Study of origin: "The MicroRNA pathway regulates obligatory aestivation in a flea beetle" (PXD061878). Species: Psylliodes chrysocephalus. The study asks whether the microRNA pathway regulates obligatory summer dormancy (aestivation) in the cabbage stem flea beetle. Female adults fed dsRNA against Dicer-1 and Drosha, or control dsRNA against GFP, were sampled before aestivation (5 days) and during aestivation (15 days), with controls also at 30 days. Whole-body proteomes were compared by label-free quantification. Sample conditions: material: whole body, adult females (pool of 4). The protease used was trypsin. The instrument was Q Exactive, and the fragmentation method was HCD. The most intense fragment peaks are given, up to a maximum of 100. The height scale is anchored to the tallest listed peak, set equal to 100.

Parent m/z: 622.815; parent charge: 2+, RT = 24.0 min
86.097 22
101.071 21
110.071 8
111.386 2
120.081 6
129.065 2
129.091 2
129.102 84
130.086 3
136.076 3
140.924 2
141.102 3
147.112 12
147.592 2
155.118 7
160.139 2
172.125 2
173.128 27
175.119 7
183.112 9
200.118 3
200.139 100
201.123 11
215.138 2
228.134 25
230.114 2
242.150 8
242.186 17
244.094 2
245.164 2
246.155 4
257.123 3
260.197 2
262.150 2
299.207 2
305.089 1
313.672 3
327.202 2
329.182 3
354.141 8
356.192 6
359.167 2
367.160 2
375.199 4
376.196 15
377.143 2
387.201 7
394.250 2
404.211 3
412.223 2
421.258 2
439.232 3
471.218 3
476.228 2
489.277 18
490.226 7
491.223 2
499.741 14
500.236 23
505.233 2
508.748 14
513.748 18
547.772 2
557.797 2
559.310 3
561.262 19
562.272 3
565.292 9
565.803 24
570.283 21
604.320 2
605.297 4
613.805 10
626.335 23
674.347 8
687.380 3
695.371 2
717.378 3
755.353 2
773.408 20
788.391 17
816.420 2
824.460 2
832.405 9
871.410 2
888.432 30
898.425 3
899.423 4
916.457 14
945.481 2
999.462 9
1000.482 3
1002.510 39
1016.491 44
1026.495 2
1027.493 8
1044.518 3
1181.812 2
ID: SLQQNLADEAR
Estimated confidence: almost certain, 99%
Other candidates: nothing close
Elemental formula: C50H85N17O20 | Monoisotopic mass: 1243.6157 Da | Share of listed intensity explained: 22% | Bonds covered: 9 of 10 | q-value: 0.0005 | Protein match: Uncharacterized protein (PSYICH_LOCUS7431, A0A9P0GA88) | Residues: 148-158 | Order not fixed by the main ion series: S1-L2
Peaks accounted for: 86.097 [immonium L/I]; 101.071 [immonium Q]; 173.128 [a2+]; 175.119 [y1+]; 183.112 [b2-H2O+]; 201.123 [b2+]; 246.155 [y2+]; 329.182 [b3+]; 375.199 [y3+]; 439.232 [b4-H2O+]; 490.226 [y4+]; 513.748 [y9-H2O++]; 561.262 [y5+]; 613.805 [precursor-H2O++]; 674.347 [y6+]; 788.391 [y7+]; 899.423 [y8-NH3+]; 916.457 [y8+]; 1026.495 [y9-H2O+]; 1044.518 [y9+]
Another precursor seems to contribute: NIQDFHINSR, charge 2, m/z 622.31; its peaks: 228.134 [b2+]; 262.150 [y2+]; 356.192 [b3+]; 376.196 [y3+]; 471.218 [b4+]; 489.277 [y4+]; 626.335 [y5+]; 755.353 [b6+]; 773.408 [y6+]; 888.432 [y7+]; 1016.491 [y8+]